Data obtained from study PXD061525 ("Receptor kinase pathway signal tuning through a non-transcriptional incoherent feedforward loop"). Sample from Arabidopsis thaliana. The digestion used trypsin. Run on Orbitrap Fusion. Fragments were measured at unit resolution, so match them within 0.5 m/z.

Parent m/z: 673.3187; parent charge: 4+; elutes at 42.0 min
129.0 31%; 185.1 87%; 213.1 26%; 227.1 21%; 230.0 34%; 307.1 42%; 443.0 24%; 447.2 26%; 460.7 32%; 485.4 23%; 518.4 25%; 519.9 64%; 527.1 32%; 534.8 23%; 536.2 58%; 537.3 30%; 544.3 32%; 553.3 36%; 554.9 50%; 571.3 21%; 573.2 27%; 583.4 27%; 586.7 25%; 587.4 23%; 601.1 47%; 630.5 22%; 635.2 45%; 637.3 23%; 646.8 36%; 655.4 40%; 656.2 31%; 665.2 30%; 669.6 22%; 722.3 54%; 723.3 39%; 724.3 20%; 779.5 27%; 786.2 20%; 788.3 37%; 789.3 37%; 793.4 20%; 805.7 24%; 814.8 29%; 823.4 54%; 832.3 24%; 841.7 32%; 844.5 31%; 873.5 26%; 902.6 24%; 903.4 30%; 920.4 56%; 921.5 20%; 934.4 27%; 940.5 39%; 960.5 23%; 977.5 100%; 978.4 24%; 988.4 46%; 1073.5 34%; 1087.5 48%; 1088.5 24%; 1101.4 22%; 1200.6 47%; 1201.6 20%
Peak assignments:
129.0: y1-H2O
213.1: b2
307.1: y2
460.7: y8^2
536.2: y4
553.3: y10^2
601.1: b11^2
630.5: y12-H2O^2
635.2: y5
722.3: y6
793.4: b15^2
823.4: y7
903.4: y8-NH3
920.4: y8
921.5: y8 iso1
934.4: b18^2
940.5: b9
960.5: y9-NH3
977.5: y9
978.4: y9 iso1
1200.6: b11
1201.6: b11 iso1
Putative peptide: IVGVEHFTGPYVNDGQGPTSVNDC(+57.02)K, probability 0.90
Molecular formula: C116H176N32O40S
Error: +0.5 ppm
Intensity explained: 39%
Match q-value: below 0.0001
Neutral mass: 2689.246 Da
Order not fixed by the main ion series: I1-V2, G3-G9, P10-Y11, V12-G15, N22-D23, C24-K25